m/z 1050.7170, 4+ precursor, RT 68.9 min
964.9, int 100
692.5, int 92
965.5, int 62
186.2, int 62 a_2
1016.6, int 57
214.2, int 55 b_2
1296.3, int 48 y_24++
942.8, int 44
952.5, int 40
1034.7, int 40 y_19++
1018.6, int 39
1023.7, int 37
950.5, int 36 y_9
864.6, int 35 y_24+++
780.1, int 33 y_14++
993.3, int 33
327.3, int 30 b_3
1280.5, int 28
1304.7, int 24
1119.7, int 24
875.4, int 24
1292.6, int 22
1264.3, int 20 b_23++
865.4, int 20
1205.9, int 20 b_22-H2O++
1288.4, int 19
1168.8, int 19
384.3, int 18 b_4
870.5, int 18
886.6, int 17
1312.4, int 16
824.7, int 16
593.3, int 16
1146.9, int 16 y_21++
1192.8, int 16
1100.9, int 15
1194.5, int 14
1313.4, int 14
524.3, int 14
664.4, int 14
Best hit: NVLGW[+31.9898]QDANSTEFDPTTSHPVVVDMPEHNPGQM[+15.9949]GGTMR
Certainty: doubtful
Next best: NVLGW[+31.9898]QDANSTEFDPTTSHPVVVDMPEHNPGQMGGTM[+15.9949]R - doubtful
Same sequence; the site is what is uncertain.

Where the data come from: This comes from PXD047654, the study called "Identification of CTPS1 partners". Organism of origin: Homo sapiens. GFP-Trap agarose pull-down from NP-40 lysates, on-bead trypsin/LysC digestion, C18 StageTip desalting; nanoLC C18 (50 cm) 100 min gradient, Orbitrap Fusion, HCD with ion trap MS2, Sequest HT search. Experimental condition: strain: HEK293T; material: cells; extract: GFP-Trap immunoprecipitate, on-bead tryptic digest. Digestion enzyme: trypsin. Instrument: Orbitrap Fusion (fragmentation by HCD). Fragment masses are of low resolution, good to about 0.5 m/z.